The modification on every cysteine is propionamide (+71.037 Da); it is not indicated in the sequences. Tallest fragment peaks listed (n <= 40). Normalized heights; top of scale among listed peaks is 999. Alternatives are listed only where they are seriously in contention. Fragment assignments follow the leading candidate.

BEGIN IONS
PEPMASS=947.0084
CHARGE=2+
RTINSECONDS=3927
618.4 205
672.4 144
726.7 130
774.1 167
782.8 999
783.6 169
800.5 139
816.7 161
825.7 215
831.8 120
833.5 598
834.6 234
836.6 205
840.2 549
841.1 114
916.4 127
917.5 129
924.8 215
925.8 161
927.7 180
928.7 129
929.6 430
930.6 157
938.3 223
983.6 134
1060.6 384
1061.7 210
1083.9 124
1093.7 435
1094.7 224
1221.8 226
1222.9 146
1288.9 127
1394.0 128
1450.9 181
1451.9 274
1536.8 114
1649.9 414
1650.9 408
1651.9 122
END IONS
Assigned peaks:
mz,ion
618.4,y5
672.4,b7
782.8,y14(2+)
800.5,b8
825.7,b15(2+)
833.5,y7
834.6,y7+i
840.2,y15(2+)
938.3,prec-18(2+)
1060.6,b10
1061.7,b10+i
1093.7,y9
1094.7,y9+i
1221.8,y10
1222.9,y10+i
1394.0,y12
1450.9,y13
1536.8,b14
1649.9,b15
1650.9,b15+i
Interpretation: TLDLGGDKFISQFNLPK
Confidence in the match: almost certain
PTMs: none
Precursor mass error: -1.1 ppm
Matched intensity: 65%

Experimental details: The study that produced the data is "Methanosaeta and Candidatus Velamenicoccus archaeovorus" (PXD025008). The peptides result from digestion with trypsin. The measurements used LTQ Orbitrap Velos as the mass spectrometer and CID for fragmentation. Fragment tolerance: 0.5 m/z.